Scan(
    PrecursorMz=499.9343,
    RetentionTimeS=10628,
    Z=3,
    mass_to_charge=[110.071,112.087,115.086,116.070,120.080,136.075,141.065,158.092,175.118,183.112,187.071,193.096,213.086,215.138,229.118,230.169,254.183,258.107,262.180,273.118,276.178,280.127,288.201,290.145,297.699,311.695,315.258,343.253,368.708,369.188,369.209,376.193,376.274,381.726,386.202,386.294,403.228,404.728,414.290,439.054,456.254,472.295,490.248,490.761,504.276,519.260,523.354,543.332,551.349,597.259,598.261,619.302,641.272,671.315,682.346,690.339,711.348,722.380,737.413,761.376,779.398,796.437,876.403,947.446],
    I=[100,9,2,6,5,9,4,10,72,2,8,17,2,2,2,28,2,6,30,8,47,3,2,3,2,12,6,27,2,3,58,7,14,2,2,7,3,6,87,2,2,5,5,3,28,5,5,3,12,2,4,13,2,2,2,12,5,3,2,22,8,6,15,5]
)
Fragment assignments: 175.118 -> y1 +R; 290.145 -> y2 +N[Deamidated]; 403.228 -> y3 +L; 504.276 -> y4 +T; 619.302 -> y5 +D; 690.339 -> y6 +A; 761.376 -> y7 +A; 876.403 -> y8 +D; 947.446 -> y9 +A; 343.253 -> b1 +[TMT6plex]-L; 414.290 -> b2 +A; 551.349 -> b3 +H; 276.178 -> b3 2+; 311.695 -> b4 2+ +A; 737.413 -> b5 +D; 369.209 -> b5 2+; 404.728 -> b6 2+ +A; 158.092 -> y1-NH3; 273.118 -> y2-NH3; 386.202 -> y3-NH3; 315.258 -> a1; 386.294 -> a2; 523.354 -> a3; 187.071 -> int AD; 215.138 -> int TL; 229.118 -> int LN[Deamidated]; 258.107 -> int ADA; 110.071 -> imm. H; 112.087 -> imm. R-NH3; 230.169 -> tag ion
Sequence: [TMT6plex]-LAHADAADTLN[Deamidated]R
Probability: 0.99
Close rivals: none
Modified residues: a TMT 6/10/11-plex tag on the N-terminus and deamidation on N11 | Formula: C60[13C]4H105N18[15N]O22 | Monoisotopic mass: 1496.7786 Da | Mass error: +1.6 ppm | Intensity explained: 78% | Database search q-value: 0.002 | Neutral mass: 1496.781 Da

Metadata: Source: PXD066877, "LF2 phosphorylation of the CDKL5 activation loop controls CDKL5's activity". In terms of species, the sample is from Chlamydomonas reinhardtii. Sample conditions: method: TMT 6-plex, Q Exactive Plus. Proteins were cut into peptides with trypsin. Method used for fragmentation: HCD.